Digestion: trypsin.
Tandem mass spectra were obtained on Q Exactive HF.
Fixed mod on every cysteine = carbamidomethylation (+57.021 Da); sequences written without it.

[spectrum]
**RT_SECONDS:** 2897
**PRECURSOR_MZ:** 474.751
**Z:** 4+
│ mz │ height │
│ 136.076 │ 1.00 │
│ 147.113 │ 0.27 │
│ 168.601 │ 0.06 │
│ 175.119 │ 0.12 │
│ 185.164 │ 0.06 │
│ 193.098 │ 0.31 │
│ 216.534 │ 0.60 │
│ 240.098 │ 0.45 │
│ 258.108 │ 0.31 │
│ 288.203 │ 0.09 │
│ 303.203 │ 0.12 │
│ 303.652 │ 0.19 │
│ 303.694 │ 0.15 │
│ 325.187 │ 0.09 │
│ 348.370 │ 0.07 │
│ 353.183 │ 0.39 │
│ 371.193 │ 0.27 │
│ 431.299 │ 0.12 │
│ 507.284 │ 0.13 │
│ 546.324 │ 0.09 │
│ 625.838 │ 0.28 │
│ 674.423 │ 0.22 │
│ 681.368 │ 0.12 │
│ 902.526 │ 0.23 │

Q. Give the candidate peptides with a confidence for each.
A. EQLFQGYQDLKDKGVK
Match confidence: 99%

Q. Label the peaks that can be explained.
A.
- imm(Y), 136.076
- y1, 147.113
- b2-H2O, 240.098
- b2, 258.108
- y3, 303.203
- b3-H2O, 353.183
- b3, 371.193
- y4, 431.299
- y9-NH3(2+), 507.284
- y5, 546.324
- y11(2+), 625.838
- y6, 674.423
- y8, 902.526